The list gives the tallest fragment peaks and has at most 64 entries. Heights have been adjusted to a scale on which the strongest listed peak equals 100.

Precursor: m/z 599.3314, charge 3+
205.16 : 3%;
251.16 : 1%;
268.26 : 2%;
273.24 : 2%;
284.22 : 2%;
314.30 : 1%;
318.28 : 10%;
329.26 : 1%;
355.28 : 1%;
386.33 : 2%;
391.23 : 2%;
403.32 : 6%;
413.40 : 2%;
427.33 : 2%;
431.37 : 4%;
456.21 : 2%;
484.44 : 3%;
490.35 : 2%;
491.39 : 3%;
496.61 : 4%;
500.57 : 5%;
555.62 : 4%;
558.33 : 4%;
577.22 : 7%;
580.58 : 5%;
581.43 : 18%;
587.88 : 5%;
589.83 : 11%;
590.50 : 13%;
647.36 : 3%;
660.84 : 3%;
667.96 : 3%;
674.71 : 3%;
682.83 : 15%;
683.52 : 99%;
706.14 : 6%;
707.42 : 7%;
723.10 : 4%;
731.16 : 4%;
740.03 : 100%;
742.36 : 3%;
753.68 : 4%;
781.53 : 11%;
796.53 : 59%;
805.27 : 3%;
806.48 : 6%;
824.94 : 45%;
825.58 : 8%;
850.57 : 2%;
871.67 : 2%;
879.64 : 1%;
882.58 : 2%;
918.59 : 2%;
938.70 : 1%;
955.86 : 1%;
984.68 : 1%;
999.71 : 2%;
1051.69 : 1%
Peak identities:
683.52 y11 2+
740.03 y12 2+ +L
796.53 y13 2+ +I
824.94 y14 2+ +G
205.16 b2 +FG
318.28 b3 +I
431.37 b4 +L
590.50 b10 2+
581.43 b10-H2O 2+
Best candidate: FGILPETEYEINK[Label:13C(6)15N(2)]VK[Label:13C(6)15N(2)]
Conf.: probable
Also possible: n/a
Mods: a heavy SILAC label on K13 and a heavy SILAC label on K15 | Formula: C71[13C]12H130N14[15N]4O25 | Share of listed intensity explained: 67% | Observed mass: 1794.972 Da | Order taken from the database: P5-E10, I11-K15

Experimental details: Organism: Staphylococcus aureus subsp. aureus str. Newman. Conditions of this sample: strain: Newman; material: cells; medium: chemically defined medium without methionine; treatment: methionine addition after methionine deprivation; dose: 10 mM methionine. The proteins had been digested by trypsin. Fragment m/z values are accurate only to about 0.5.